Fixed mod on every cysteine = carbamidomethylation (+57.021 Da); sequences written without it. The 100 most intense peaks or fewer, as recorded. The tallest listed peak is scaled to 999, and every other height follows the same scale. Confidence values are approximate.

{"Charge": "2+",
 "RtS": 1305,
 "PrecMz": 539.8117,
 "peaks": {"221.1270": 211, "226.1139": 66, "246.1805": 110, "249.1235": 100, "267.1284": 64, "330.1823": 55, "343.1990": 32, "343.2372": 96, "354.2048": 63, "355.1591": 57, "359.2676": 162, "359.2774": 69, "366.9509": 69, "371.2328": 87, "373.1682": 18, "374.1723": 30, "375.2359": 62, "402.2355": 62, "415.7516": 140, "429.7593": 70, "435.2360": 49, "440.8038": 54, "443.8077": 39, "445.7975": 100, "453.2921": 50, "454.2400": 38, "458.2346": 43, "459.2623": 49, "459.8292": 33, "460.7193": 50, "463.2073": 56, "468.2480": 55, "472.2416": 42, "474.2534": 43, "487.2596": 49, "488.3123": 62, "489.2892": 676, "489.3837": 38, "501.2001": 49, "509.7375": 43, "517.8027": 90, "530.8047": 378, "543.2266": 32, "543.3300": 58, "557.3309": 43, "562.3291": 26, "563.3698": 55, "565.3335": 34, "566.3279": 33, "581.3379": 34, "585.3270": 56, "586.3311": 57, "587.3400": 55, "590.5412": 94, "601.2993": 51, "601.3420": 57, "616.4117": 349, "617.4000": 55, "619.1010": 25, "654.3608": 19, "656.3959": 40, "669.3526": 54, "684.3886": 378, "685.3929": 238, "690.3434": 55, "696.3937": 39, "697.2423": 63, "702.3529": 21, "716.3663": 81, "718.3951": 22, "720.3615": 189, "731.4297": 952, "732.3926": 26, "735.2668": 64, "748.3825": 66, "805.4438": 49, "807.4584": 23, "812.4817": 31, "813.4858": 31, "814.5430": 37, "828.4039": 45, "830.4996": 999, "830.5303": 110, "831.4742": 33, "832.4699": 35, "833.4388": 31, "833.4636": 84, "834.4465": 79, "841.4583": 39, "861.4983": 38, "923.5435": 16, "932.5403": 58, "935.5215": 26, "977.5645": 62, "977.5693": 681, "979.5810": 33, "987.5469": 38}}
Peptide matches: {"TFVDKELVK": 0.99}
PTMs: none; Formula: C50H83N11O15; Mass error: +1.7 ppm; Matched intensity: 48%; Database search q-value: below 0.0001; Protein match: Cell envelope integrity protein EipB (eipB, Q2YRJ0); Location: 113-121; Neutral mass: 1077.609 Da; Order not fixed by the main ion series: V8-K9
Ions assigned:
- a2, 221.1270
- y2, 246.1805
- b2, 249.1235
- b3-H2O, 330.1823
- internal VDK, 343.1990
- y3, 359.2676
- y7²⁺, 415.7516
- internal VDKE, 472.2416
- y4, 488.3123
- y8²⁺, 489.2892
- parent-H2O²⁺, 530.8047
- y5, 616.4117
- b6-H2O, 702.3529
- b6, 720.3615
- y6, 731.4297
- a7, 805.4438
- y7-H2O, 812.4817
- y7-NH3, 813.4858
- y7, 830.4996
- b7, 833.4388
- y8, 977.5645

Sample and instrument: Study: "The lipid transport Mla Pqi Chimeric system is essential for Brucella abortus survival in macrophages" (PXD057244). Origin (species): Brucella abortus. Conditions of this sample: material: cell lysate; extract: Strep-tag affinity pull-down of MpcA (MagStrep XT beads). For digestion, trypsin was used. Recorded on timsTOF Pro.